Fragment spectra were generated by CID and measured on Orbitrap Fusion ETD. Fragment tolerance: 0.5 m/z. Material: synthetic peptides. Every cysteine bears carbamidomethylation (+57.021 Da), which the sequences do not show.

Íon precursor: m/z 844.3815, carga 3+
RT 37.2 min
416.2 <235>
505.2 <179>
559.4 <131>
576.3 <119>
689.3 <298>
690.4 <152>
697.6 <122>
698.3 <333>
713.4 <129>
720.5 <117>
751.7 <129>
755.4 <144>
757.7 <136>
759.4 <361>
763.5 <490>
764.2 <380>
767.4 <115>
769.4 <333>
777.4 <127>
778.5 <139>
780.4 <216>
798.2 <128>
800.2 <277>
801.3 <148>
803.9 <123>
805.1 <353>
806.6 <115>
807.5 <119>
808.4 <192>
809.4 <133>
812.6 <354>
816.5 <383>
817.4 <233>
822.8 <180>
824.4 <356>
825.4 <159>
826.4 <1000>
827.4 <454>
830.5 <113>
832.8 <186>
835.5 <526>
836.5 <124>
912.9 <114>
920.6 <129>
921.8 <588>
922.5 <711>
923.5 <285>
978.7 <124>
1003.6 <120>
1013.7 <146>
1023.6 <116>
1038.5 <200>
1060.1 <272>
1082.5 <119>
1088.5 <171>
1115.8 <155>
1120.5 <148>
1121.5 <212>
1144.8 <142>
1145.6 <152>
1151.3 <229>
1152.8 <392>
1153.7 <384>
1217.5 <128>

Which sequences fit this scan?
PEGEYIPLDHQDVDVGFDGGTDR [0.99]

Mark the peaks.
921.8	y17++
1152.8	y21++
759.4	y14++
824.4	y8
805.1	b14++
769.4	y21+++
689.3	b6
1060.1	y19++
1121.5	b21++
1038.5	y10
505.2	y5
825.4	y8 isotope
690.4	b6 isotope
1217.5	y22++
978.7	y18++
576.3	b5 or b10++
767.4	y7

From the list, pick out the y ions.
y5, y7, y8, y10, y14, y17, y18, y19, y21 and y22.

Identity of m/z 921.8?
Ion: y17++. m/z: 921.8. Corresponds to the last 17 residues (PLDHQDVDVGFDGGTDR), charge 2+.